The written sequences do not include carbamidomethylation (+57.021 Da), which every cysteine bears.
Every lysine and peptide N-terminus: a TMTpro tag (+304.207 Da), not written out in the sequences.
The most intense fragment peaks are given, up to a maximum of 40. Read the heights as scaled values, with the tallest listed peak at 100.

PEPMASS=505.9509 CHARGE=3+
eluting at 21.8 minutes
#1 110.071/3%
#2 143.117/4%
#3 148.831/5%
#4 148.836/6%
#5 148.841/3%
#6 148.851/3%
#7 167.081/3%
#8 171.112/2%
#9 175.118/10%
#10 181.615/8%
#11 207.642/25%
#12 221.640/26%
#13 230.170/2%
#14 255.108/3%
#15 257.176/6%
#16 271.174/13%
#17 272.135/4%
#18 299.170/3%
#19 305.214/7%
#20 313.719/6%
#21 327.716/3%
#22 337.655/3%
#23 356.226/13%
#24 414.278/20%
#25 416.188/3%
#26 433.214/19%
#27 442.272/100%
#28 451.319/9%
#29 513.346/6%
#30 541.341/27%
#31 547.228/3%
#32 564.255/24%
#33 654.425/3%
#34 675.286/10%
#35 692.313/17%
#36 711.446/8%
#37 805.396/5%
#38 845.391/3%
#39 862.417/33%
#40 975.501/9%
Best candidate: HVIGLQMGSNR
Match probability: 0.99
Other contenders: none
Molecular formula: C58[13C]7H111N19[15N]2O18S
Precursor error: -0.2 ppm
Matched intensity: 83%
Backbone bonds with an ion: 8 of 10
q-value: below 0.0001
Assigned peaks: 175.118 [y_1]; 433.214 [y_4]; 564.255 [y_5]; 692.313 [y_6]; 805.396 [y_7]; 862.417 [y_8]; 975.501 [y_9]; 442.272 [b_1]; 221.640 [b_1^2]; 541.341 [b_2]; 271.174 [b_2^2]; 654.425 [b_3]; 327.716 [b_3^2]; 711.446 [b_4]; 356.226 [b_4^2]; 272.135 [y_2-NH3]; 416.188 [y_4-NH3]; 547.228 [y_5-NH3]; 675.286 [y_6-NH3]; 337.655 [y_6-H2O^2]; 845.391 [y_8-NH3]; 414.278 [a_1]; 513.346 [a_2]; 143.117 [internal IG-CO]; 171.112 [internal IG]; 299.170 [internal GLQ]; 110.071 [immonium H]; 305.214 [tag ion]

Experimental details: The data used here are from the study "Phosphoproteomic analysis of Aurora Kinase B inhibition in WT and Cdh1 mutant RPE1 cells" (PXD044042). The sample under study is from Homo sapiens. Recorded for this sample: strain: RPE1; material: cells; tmt mix: wild type and Cdh1 mutant, barasertib and untreated. Digested with trypsin. The spectra come from Orbitrap Eclipse, and fragmentation was by HCD.